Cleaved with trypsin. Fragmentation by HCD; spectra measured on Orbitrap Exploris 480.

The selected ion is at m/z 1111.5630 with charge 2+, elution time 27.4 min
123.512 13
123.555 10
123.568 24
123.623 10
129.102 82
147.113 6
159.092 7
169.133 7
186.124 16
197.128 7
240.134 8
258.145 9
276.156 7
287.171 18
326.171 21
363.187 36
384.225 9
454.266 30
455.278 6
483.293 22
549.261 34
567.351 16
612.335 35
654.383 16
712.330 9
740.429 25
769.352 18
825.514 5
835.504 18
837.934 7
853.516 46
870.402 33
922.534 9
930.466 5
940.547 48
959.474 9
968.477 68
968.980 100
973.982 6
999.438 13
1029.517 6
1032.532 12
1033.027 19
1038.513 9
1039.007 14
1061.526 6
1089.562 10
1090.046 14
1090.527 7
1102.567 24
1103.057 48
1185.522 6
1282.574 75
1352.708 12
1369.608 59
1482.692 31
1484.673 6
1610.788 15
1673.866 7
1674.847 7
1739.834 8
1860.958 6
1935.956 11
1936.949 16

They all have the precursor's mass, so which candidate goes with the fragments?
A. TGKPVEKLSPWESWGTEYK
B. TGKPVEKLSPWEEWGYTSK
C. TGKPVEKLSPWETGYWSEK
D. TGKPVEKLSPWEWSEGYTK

Option C. Matched b and y ions stand at 21 for A, 21 for B, 29 for C and 21 for D.

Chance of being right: 0.99
Annotated peaks: {"y1-18": 129.102, "y1": 147.113, "imm. W": 159.092, "int PV-28": 169.133, "int GK": 186.124, "int PV": 197.128, "y2-18": 258.145, "y2": 276.156, "b3": 287.171, "int PVE": 326.171, "y3": 363.187, "b4": 384.225, "int KPVE": 454.266, "b5": 483.293, "y4": 549.261, "int PVEKL": 567.351, "b6": 612.335, "int PVEKLS": 654.383, "y5": 712.330, "b7": 740.429, "y6": 769.352, "a8": 825.514, "b8-18": 835.504, "b8": 853.516, "y7": 870.402, "b9-18": 922.534, "b16^2": 930.466, "b9": 940.547, "y16-18^2": 959.474, "y16^2": 968.477, "y16^2 13C": 968.980, "b17^2": 973.982, "y8": 999.438, "y17^2": 1032.532, "y17^2 13C": 1033.027, "b18^2": 1038.513, "b18^2 13C": 1039.007, "prec-18^2": 1102.567, "prec-17^2": 1103.057, "y9": 1185.522, "y10": 1282.574, "b12": 1352.708, "y11": 1369.608, "y12": 1482.692, "y13": 1610.788, "b15": 1673.866, "y14": 1739.834, "y16": 1935.956, "y16 13C": 1936.949}